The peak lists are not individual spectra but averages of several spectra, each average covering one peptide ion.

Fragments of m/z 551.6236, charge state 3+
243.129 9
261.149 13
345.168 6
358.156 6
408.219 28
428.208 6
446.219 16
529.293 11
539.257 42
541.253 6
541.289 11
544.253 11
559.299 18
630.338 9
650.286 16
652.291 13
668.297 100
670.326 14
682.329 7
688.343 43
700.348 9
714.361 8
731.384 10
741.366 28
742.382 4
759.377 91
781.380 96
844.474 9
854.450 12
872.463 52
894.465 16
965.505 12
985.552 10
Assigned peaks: y2+ +NK at 261.149; y3+ +F at 408.219; y4+ +M at 539.257; y5+ +E at 668.297; y6+ +L at 781.380; y7+ +L at 894.465; y8+ +A at 965.505; b3+ +SKE at 345.168; b4+ +T at 446.219; b5+ +L at 559.299; b6+ +E at 688.343; b7+ +A at 759.377; b8+ +L at 872.463; b9+ +L at 985.552; y5-H2O+ at 650.286; b4-H2O+ at 428.208; b5-H2O+ at 541.289; b6-H2O+ at 670.326; b7-H2O+ at 741.366; b8-H2O+ at 854.450; a7+ at 731.384; a8+ at 844.474; int. LE at 243.129
Candidates, best first:
1. SKETLEALLEMFNK	99%
Modifications: none; Theoretical neutral mass: 1651.8491 Da; Matched intensity: 89%; Backbone bonds with an ion: 10 of 13; Residues the ladder does not order: S1-E3, N13-K14

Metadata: Taxon: Zea mays. Which fragmentation method? CID.